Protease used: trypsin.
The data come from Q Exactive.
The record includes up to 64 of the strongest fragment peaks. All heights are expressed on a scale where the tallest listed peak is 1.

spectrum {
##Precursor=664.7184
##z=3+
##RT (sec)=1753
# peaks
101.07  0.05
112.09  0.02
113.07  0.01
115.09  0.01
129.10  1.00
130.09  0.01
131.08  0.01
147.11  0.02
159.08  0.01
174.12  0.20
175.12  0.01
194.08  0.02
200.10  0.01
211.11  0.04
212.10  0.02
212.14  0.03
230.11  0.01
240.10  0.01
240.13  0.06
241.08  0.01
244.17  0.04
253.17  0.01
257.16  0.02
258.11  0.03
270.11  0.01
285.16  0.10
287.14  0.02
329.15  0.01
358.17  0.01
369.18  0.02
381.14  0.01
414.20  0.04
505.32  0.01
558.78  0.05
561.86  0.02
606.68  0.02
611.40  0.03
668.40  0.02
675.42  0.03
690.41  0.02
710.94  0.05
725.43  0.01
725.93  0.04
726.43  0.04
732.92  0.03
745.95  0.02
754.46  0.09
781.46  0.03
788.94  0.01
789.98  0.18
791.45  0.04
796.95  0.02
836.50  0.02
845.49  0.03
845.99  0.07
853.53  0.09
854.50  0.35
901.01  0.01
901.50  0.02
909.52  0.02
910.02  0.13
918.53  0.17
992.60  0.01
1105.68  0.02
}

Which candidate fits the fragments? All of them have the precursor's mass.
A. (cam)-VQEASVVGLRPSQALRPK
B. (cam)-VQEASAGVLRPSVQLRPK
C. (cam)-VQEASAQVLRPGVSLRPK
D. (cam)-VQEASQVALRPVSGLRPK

C
Match counts for b and y ions: 10 for A, 11 for B, 15 for C and 13 for D.

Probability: 0.85
Labelled peaks: 101.07 [immonium Q], 112.09 [immonium R-17], 129.10 [a1], 130.09 [y1-17], 131.08 [int. AS-28], 147.11 [y1], 159.08 [int. AS], 200.10 [int. AQ], 212.10 [int. ASA-18], 230.11 [int. ASA], 240.10 [int. QE-18], 244.17 [y2], 257.16 [a2], 258.11 [int. QE], 285.16 [b2], 287.14 [int. SAQ], 329.15 [int. QEA], 358.17 [int. ASAQ], 414.20 [b3], 505.32 [y9(2+)], 561.86 [y10(2+)], 611.40 [y11(2+)], 675.42 [y12(2+)], 710.94 [y13(2+)], 745.95 [y14-17(2+)], 754.46 [y14(2+)], 781.46 [y15-17(2+)], 789.98 [y15(2+)], 796.95 [b15(2+)], 836.50 [y8-17], 845.49 [y16-18(2+)], 845.99 [y16-17(2+)], 853.53 [y8], 854.50 [y16(2+)], 909.52 [y17-18(2+)], 910.02 [y17-17(2+)], 918.53 [y17(2+)], 992.60 [y9-17], 1105.68 [y10-17]